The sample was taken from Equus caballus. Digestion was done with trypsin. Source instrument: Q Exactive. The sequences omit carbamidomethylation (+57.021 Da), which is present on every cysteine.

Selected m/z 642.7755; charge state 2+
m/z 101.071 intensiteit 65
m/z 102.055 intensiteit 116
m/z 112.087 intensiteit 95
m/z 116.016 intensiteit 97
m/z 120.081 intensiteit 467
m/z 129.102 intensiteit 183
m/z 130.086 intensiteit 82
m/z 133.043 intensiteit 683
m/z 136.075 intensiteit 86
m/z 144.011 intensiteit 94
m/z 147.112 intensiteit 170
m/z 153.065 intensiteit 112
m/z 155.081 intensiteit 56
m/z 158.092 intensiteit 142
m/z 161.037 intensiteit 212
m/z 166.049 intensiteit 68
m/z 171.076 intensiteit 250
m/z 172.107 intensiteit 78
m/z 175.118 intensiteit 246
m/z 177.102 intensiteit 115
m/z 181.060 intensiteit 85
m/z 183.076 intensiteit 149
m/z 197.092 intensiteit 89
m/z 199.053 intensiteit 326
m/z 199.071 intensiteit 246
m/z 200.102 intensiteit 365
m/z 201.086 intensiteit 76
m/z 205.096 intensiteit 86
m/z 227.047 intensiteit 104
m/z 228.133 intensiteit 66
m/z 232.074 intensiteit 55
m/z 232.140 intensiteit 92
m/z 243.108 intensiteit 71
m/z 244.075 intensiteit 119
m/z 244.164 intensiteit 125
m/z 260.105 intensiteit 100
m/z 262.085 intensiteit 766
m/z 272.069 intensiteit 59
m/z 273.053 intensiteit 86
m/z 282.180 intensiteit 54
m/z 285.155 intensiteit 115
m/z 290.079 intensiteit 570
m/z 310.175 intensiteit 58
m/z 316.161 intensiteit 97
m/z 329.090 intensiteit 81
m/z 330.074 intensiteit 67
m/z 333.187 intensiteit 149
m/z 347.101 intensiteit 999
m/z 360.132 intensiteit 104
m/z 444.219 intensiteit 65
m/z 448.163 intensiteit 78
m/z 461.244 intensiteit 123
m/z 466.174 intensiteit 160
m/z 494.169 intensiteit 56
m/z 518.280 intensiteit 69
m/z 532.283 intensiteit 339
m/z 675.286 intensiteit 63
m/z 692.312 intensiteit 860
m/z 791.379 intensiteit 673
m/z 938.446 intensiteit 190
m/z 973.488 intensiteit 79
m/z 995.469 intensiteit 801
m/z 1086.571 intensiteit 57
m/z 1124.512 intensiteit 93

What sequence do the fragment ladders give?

The precursor has m/z 642.7755 and charge 2+, which gives a neutral mass of 1283.536 Da.

The y-ion series, read from the C-terminus, with a start of 19.018 (water plus a proton):
y1 175.118: +156.100 = R
y2 232.140: +57.022 = G
y3 333.187: +101.047 = T
y4 461.244: +128.057 = Q
y5 532.283: +71.039 = A
y6 692.312: +160.029 = C(+57.02)
y7 791.379: +99.067 = V
y8 938.446: +147.067 = F
y9 995.469: +57.023 = G
y10 1124.512: +129.043 = E
Spacing between the final y ion and MH+: 160.03 = C(+57.02)

Reading the b ions from the N-terminus, with a proton (1.007) as the start:
b2 290.079: +289.072 = a gap that fits C(+57.02) + E (order open)
b3 347.101: +57.022 = G
b4 494.169: +147.068 = F

Match: CEGFVCAQTGR, calculated mass 1283.539 Da.

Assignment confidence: 0.99
Fragment assignments: y1+ (175.118) | y2+ (232.140) | y3+ (333.187) | y4+ (461.244) | y5+ (532.283) | y6+ (692.312) | y7+ (791.379) | y8+ (938.446) | y9+ (995.469) | y10+ (1124.512) | b2+ (290.079) | b3+ (347.101) | b4+ (494.169) | y1-NH3+ (158.092) | y3-NH3+ (316.161) | y4-NH3+ (444.219) | y6-NH3+ (675.286) | b2-H2O+ (272.069) | b3-H2O+ (329.090) | a1+ (133.043) | a2+ (262.085) | a4+ (466.174) | internal-AQ-CO (172.107) | internal-GF-CO (177.102) | internal-AQ (200.102) | internal-GF (205.096) | internal-CA (232.074) | internal-VC (260.105) | internal-CAQ (360.132) | immonium Q (101.071) | immonium E (102.055) | immonium R-NH3 (112.087) | immonium F (120.081)